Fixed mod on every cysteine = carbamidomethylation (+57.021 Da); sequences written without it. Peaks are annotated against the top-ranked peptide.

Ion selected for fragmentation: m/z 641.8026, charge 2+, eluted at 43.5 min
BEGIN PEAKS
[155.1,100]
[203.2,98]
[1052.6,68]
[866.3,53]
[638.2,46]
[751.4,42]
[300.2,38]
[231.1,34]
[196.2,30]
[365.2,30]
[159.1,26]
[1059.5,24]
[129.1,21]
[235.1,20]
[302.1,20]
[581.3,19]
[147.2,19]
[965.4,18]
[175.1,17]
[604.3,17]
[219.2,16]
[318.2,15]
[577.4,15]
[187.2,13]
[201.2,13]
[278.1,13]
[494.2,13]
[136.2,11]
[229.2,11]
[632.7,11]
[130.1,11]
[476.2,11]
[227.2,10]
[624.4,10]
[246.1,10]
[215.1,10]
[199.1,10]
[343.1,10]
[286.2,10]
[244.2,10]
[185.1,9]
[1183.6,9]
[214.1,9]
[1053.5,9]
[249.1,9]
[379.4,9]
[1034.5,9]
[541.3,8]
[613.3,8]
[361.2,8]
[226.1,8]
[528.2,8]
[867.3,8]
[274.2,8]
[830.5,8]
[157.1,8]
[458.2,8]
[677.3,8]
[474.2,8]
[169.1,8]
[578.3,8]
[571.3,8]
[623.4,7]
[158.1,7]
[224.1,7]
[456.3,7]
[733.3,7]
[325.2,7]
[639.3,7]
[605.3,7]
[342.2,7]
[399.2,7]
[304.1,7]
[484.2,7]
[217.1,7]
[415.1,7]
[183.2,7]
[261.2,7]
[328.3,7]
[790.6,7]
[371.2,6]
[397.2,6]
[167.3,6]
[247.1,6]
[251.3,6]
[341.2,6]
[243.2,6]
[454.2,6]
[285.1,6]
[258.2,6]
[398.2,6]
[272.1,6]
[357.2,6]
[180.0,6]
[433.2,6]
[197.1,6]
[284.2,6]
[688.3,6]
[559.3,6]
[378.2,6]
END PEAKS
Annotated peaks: 147.2 (y1 +K), 278.1 (y2 +M), 365.2 (y3 +S), 494.2 (y4 +E), 581.3 (y5 +S), 638.2 (y6 +G), 751.4 (y7 +L), 866.3 (y8 +D), 965.4 (y9 +V), 1052.6 (y10 +S), 1183.6 (y11 +M), 231.1 (b2 +VM), 318.2 (b3 +S), 129.1 (y1-H2O), 261.2 (y2-NH3), 476.2 (y4-H2O), 733.3 (y7-H2O), 1034.5 (y10-H2O), 300.2 (b3-H2O), 399.2 (b4-H2O), 203.2 (a2), 632.7 (p-H2O++), 639.3 (y6 M+1), 867.3 (y8 M+1), 1053.5 (y10 M+1)
Leading candidate: VMSVDLGSESMK [confident]
Modifications: none | Elemental formula: C52H91N13O20S2 | Calculated mass: 1281.5945 Da | Precursor error: -3.0 ppm | Explained intensity: 43% | Bond coverage: 11 of 11 | Protein's organism: Homo sapiens | Precursor neutral mass: 1281.591 Da | Peptide ends: one end was not made by the enzyme

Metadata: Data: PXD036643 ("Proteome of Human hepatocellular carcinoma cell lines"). Material from Homo sapiens was analysed. Protease: trypsin. The fragmentation method was HCD, and the measurements were made on Q Exactive HF. Expect fragment mass errors of up to 0.5 m/z.